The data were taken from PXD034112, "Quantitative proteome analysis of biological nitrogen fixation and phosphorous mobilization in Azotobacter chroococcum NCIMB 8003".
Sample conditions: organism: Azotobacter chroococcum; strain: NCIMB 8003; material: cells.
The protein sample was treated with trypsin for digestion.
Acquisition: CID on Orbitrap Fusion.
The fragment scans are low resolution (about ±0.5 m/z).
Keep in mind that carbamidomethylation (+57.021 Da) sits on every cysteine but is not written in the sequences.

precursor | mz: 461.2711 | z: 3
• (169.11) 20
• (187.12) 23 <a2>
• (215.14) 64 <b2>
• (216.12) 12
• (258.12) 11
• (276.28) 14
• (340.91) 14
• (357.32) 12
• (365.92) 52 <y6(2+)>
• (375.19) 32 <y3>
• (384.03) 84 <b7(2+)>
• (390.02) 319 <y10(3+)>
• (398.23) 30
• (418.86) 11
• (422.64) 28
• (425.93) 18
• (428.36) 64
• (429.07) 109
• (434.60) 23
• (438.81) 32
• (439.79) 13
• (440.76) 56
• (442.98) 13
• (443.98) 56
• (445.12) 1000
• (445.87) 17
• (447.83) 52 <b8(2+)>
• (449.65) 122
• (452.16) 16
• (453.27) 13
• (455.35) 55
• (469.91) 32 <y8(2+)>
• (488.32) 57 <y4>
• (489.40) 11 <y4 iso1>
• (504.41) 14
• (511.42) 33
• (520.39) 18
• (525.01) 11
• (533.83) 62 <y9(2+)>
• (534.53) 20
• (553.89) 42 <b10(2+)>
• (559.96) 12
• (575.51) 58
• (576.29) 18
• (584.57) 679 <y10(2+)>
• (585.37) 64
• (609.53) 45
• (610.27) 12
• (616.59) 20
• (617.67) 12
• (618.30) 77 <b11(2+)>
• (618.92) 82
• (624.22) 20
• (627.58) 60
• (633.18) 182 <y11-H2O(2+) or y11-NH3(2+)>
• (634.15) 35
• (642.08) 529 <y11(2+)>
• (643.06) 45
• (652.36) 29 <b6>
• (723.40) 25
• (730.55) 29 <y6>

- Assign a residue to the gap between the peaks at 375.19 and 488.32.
  A residue mass of 113.08, that of leucine or isoleucine (L/I), matches the observed gap of 113.13.

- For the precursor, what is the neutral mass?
  1380.791 Da, obtained as 3 × (m/z − 1.00728).

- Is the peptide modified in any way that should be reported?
  No reportable modification.

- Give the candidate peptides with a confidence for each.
  VDTKAHNKLVEK (99%)

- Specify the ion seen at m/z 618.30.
  The m/z 618.30 peak is b11(2+), meaning the first 11 residues (VDTKAHNKLVE), charge 2+.

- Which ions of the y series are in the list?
  y3, y4, y6, y8, y9, y10 and y11.

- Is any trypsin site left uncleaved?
  2 missed: after K4 and K8.

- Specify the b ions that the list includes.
  b2, b6, b7, b8, b10 and b11.